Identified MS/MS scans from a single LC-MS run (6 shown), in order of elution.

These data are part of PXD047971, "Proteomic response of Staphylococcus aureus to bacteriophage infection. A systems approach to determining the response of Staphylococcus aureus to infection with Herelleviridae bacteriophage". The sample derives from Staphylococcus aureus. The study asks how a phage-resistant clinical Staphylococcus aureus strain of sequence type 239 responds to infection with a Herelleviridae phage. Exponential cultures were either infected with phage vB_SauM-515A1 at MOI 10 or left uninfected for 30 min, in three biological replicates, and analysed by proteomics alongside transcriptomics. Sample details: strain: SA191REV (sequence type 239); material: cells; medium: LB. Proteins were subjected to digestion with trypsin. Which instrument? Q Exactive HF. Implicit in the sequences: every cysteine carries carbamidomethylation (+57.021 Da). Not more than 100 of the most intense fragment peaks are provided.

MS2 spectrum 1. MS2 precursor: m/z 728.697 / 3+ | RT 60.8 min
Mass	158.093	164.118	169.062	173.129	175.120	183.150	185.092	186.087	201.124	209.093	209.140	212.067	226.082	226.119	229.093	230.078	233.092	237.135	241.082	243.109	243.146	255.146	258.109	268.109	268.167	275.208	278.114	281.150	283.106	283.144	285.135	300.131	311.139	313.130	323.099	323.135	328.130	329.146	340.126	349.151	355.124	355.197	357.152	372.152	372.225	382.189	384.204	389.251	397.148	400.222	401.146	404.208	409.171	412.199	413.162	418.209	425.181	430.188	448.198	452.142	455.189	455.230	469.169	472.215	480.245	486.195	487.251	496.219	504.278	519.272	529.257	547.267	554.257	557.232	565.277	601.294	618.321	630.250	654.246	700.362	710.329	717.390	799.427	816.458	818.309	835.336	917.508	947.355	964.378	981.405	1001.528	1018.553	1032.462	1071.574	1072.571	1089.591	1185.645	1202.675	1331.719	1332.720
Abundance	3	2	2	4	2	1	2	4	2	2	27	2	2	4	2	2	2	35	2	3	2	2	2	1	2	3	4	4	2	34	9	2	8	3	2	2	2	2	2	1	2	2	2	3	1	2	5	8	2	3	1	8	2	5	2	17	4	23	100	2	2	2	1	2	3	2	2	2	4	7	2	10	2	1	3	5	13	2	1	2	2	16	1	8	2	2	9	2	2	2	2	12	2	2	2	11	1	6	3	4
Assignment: FYNANNQELATTVVNDNKK with an M+1 precursor
Assignment confidence: very strong, 99%
Close rivals: nothing close
Calculated monoisotopic mass: 2182.0655 Da
Explained intensity: 34%
Bond coverage: 14 of 18
Order taken from the database: F1-Y2, N5-Q7
Assigned peaks:
283.144: a2
717.390: y6
618.321: y5
1018.553: y9
1089.591: y10
917.508: y8
816.458: y7
311.139: b2
389.251: y3
1202.675: y11
601.294: y5-NH3
504.278: y4
425.181: b3
1332.720: y12 M+1
372.152: internal NQE
1331.719: y12
400.222: y7-NH3^2
275.208: y2
486.195: internal NNQE
700.362: y6-NH3
1072.571: y10-NH3
357.152: internal NNQ
300.131: internal NAN
1071.574: y10-H2O
964.378: b8-NH3
496.219: b4
981.405: b8
1001.528: y9-NH3
835.336: b7-NH3
329.146: internal VND
472.215: internal NDNK
487.251: y4-NH3
1185.645: y11-NH3
349.151: internal YNA
799.427: y7-NH3
372.225: y3-NH3

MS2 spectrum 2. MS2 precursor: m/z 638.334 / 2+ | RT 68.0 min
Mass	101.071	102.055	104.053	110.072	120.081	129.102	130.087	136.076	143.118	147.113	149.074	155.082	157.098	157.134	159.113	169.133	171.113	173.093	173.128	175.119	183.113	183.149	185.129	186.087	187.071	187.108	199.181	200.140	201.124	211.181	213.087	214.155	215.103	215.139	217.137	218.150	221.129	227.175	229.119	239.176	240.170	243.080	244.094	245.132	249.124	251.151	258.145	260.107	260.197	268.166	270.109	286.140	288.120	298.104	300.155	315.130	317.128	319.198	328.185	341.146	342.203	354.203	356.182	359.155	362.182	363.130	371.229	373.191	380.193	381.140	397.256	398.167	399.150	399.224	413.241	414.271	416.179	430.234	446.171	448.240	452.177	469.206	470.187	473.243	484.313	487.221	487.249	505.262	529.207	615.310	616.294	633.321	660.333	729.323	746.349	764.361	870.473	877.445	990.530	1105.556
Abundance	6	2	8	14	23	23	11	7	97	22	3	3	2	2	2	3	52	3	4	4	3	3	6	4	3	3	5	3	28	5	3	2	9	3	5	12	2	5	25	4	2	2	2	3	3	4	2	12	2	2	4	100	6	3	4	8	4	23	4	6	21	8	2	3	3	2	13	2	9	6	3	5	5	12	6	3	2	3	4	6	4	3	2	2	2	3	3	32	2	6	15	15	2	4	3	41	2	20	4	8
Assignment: AVDLLMQGETAK
Assignment confidence: very strong, 99%
Close rivals: nothing close
Calculated monoisotopic mass: 1274.6540 Da
Explained intensity: 78%
Bond coverage: 10 of 11
Order taken from the database: A1-V2
Assigned peaks:
286.140: b3
143.118: a2
171.113: b2
764.361: y7
505.262: y5
201.124: y2-NH3
229.119: internal DL
129.102: y1-H2O
319.198: y3
147.113: y1
342.203: internal DLL
877.445: y8
633.321: y6
616.294: y6-NH3
371.229: a4
399.224: b4
260.107: internal MQ
218.150: y2
130.087: y1-NH3
215.103: internal VD
1105.556: y10
104.053: M immonium
315.130: internal QGE
615.310: y6-H2O
101.071: Q immonium
288.120: internal GET
448.240: y4
217.137: internal LM-CO
199.181: internal LL-CO
227.175: internal LL
270.109: internal GET-H2O
990.530: y9
446.171: internal MQGE
328.185: internal VDL
317.128: internal MQG
186.087: internal QG
200.140: y2-H2O
359.155: internal GETA
487.249: y5-H2O
155.082: internal TA-H2O
245.132: internal LM
430.234: y4-H2O
187.108: internal VD-CO
746.349: y7-H2O
173.093: internal TA
187.071: internal GE
473.243: internal DLLM
373.191: internal LMQ
416.179: internal QGET
102.055: E immonium
258.145: a3

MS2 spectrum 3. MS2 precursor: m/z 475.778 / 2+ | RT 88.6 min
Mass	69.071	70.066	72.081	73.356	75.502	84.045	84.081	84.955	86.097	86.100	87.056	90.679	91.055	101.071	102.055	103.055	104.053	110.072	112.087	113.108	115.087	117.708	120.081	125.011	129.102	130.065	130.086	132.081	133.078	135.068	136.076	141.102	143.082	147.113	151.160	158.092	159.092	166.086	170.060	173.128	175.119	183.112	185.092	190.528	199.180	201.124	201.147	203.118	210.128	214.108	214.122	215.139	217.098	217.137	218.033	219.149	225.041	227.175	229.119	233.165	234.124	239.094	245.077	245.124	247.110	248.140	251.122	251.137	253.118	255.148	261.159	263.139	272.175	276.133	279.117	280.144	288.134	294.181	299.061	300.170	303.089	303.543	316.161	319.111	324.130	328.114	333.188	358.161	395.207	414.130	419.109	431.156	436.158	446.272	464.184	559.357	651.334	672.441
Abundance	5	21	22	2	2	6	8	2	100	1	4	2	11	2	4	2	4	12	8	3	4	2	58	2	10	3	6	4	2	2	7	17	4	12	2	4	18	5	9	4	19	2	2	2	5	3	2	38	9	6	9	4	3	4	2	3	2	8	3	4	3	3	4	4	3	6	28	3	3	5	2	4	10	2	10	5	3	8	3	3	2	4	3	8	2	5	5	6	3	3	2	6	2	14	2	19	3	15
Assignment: FMILLASR
Assignment confidence: very strong, 98%
Close rivals: nothing close
Calculated monoisotopic mass: 949.5419 Da
Explained intensity: 39%
Bond coverage: 5 of 7
Order taken from the database: F1-M2, A6-S7
Assigned peaks:
86.097: L/I immonium
120.081: F immonium
251.122: a2
175.119: y1
559.357: y5
672.441: y6
446.272: y4
279.117: b2
112.087: R-NH3 immonium
333.188: y3
245.124: y2-NH3
158.092: y1-NH3
104.053: M immonium
316.161: y3-NH3

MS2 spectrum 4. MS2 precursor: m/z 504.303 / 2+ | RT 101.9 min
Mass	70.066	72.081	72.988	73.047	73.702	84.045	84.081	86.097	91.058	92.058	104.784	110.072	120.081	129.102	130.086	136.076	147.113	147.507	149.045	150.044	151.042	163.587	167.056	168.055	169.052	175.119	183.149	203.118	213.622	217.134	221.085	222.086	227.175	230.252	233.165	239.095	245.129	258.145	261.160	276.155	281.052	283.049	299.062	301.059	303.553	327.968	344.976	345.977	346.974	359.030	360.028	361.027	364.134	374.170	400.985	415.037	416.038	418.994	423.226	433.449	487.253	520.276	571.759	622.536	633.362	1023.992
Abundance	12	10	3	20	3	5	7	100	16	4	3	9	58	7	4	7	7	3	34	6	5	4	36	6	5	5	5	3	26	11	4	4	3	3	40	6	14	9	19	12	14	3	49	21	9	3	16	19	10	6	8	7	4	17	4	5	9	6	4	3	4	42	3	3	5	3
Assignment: IFLLPFEK with an M+1 precursor
Assignment confidence: very strong, 99%
Close rivals: nothing close
Calculated monoisotopic mass: 1005.5899 Da
Explained intensity: 43%
Bond coverage: 6 of 7
Order taken from the database: I1-F2
Assigned peaks:
86.097: L/I immonium
120.081: F immonium
520.276: y4
233.165: a2
261.160: b2
374.170: internal PFE
70.066: P immonium
276.155: y2
258.145: y2-H2O
129.102: y1-H2O
84.081: K-NH3 immonium
147.113: y1
633.362: y5
84.045: E-H2O immonium
487.253: internal LPFE
423.226: y3
130.086: y1-NH3

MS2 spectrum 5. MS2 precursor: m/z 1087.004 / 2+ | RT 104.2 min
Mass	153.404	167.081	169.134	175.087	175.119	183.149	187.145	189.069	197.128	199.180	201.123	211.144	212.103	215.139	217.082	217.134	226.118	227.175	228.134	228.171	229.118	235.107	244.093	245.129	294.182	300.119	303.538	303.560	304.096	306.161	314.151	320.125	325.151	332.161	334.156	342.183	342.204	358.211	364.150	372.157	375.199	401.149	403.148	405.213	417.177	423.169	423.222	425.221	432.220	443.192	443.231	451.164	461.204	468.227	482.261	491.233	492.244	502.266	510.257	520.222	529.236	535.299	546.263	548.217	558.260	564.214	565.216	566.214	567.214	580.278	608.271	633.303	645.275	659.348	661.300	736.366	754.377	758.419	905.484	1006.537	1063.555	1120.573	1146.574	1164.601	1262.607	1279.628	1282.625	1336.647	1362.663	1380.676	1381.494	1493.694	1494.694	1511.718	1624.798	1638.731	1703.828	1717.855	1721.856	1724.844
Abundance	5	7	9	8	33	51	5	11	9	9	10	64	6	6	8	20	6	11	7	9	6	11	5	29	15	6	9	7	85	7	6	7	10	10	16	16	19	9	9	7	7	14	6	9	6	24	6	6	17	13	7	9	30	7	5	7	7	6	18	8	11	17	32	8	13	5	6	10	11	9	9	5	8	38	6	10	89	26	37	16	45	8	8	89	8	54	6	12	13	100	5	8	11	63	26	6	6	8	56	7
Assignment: MGDFPLMTDTGTFVINGAER with an M+1 precursor
Assignment confidence: very strong, 99%
Close rivals: nothing close
Calculated monoisotopic mass: 2171.0027 Da
Explained intensity: 66%
Bond coverage: 17 of 19
Order taken from the database: M1-G2, A18-E19
Assigned peaks:
1380.676: y13
1164.601: y11
304.096: b3
211.144: internal PL
1511.718: y14
1721.856: y16
1279.628: y12
183.149: internal PL-CO
1063.555: y10
659.348: y6
905.484: y8
175.119: y1
546.263: y5
461.204: internal LMTD
245.129: internal FP
1624.798: y15
758.419: y7
423.169: a4
217.134: internal FP-CO
432.220: y4
1006.537: y9
342.183: internal PLM
1362.663: y13-H2O
558.260: internal PLMTD
1494.694: y14-NH3
529.236: y5-NH3
189.069: b2
358.211: internal FPL
451.164: b4
405.213: internal GTFV
217.082: internal TD
1262.607: y12-NH3
1493.694: y14-H2O
548.217: b5
520.222: a5
443.231: internal PLMT
228.134: internal IN
375.199: y3
320.125: internal GDF
417.177: internal GDFP
661.300: b6
633.303: a6

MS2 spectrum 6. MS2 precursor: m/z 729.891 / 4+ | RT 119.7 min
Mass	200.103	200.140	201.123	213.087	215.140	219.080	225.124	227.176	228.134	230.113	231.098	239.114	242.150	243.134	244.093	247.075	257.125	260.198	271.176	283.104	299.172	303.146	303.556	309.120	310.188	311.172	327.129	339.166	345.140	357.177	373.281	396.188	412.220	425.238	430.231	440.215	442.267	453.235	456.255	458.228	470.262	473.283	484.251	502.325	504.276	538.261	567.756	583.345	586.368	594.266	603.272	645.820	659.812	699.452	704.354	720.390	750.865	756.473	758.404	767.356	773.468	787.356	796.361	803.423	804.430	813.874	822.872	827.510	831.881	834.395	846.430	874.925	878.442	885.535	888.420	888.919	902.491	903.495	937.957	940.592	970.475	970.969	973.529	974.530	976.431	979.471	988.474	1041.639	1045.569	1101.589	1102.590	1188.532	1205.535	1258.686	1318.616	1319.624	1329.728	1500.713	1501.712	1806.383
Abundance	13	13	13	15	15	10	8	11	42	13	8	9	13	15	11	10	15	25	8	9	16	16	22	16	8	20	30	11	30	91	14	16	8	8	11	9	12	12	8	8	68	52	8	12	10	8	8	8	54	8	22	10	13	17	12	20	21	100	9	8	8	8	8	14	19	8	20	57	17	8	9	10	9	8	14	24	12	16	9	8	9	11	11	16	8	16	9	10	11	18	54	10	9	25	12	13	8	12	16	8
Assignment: ETNIPVFHDDQHGTAIVTLAGLLNALR with an M+1 precursor
Assignment confidence: very strong, 99%
Close rivals: nothing close
Calculated monoisotopic mass: 2914.5301 Da
Explained intensity: 36%
Bond coverage: 14 of 26
Order taken from the database: E1-T2, P5-D10, Q11-T14, N24-R27
Assigned peaks:
756.473: y7
827.510: y8
586.368: y5
473.283: y4
345.140: b3
327.129: b3-H2O
888.919: b16^2 M+1
822.872: b15-H2O^2
699.452: y6
831.881: b15^2
979.471: b18-H2O^2
299.172: internal LNA
213.087: b2-H2O
888.420: b16^2
242.150: internal LAG
230.113: internal GTA
430.231: a4
1041.639: y10
937.957: b17^2
988.474: b18^2
440.215: b4-H2O
458.228: b4
231.098: b2
271.176: y2-NH3
940.592: y9
787.356: b14-H2O^2
796.361: b14^2
456.255: y4-NH3
583.345: y17^3